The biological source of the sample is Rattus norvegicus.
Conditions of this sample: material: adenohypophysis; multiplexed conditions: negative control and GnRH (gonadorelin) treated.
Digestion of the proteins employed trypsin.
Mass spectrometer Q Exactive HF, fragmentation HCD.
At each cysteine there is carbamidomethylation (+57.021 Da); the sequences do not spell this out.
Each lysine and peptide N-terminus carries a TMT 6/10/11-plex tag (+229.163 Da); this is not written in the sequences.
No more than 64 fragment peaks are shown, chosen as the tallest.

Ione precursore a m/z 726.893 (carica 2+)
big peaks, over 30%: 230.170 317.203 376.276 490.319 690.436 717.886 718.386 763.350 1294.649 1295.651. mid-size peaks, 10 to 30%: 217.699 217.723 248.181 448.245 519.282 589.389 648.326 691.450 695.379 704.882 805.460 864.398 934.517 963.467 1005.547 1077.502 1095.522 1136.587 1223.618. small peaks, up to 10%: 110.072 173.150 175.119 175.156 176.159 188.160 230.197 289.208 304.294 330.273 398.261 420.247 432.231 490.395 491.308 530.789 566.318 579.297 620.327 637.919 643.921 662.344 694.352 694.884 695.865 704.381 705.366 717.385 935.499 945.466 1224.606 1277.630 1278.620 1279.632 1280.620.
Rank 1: SMAEDTVNK (99%)
Mods: only the fixed ones | Calculated monoisotopic mass: 1451.7696 Da | Explained intensity: 61% | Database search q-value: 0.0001 | Protein match: Glycerol-3-phosphate dehydrogenase, mitochondrial (Gpd2, P35571) | Organism: Rattus norvegicus
Fragment assignments: 230.170 (intact tag) | 289.208 (a1) | 317.203 (b1) | 376.276 (y1) | 420.247 (a2) | 448.245 (b2) | 490.319 (y2) | 519.282 (b3) | 589.389 (y3) | 620.327 (a4) | 648.326 (b4) | 690.436 (y4) | 717.886 (precursor-H2O^2+) | 718.386 (precursor-NH3^2+) | 763.350 (b5) | 805.460 (y5) | 864.398 (b6) | 934.517 (y6) | 945.466 (b7-H2O) | 963.467 (b7) | 1005.547 (y7) | 1077.502 (b8) | 1136.587 (y8)